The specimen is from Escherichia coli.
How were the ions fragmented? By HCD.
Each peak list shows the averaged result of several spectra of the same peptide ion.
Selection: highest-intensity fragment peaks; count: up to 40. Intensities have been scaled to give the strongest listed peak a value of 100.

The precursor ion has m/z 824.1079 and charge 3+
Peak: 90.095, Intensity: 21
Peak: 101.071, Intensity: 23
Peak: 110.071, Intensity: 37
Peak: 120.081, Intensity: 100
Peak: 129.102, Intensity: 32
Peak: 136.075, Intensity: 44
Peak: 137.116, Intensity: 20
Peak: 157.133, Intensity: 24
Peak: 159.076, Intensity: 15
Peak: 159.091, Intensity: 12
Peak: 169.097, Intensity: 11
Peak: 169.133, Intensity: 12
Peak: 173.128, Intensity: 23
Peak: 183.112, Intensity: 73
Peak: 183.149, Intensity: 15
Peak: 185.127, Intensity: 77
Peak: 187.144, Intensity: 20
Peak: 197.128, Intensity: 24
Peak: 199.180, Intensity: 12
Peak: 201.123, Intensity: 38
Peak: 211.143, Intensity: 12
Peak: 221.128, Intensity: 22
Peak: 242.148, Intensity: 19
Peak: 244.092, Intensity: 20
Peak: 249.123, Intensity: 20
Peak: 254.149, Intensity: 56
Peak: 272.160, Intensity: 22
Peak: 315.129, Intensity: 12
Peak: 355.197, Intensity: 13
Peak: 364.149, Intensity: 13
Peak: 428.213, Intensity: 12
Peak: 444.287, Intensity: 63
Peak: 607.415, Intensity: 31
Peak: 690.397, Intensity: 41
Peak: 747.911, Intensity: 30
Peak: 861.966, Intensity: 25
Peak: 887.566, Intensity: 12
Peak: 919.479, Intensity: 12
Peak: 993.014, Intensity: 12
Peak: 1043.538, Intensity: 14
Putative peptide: ISALTFDLDDTLYDNR[Label:13C(6)15N(4)]PVILR[Label:13C(6)15N(4)]
Estimated probability: 99%
From protein: 5-amino-6-(5-phospho-D-ribitylamino)uracil phosphatase YigB (yigB, P0ADP0); Position in protein: 10-30; Order taken from the database: I1-S2, L8-D9, T11-D14, N15-R16, P17-L20
Assignments:
- y_1, 185.127
- y_5, 607.415
- y_7, 887.566
- y_7^2, 444.287
- y_11^2, 690.397
- y_12^2, 747.911
- y_14^2, 861.966
- y_15^2, 919.479
- y_16^2, 993.014
- y_17^2, 1043.538
- b_2, 201.123
- b_3, 272.160
- b_2-18, 183.112
- b_3-18, 254.149
- a_2, 173.128
- internal SA, 159.076
- internal PV-28, 169.133
- internal PV, 197.128
- internal TF-28, 221.128
- internal TF, 249.123
- internal TFD, 364.149
- immonium F, 120.081
- immonium Y, 136.075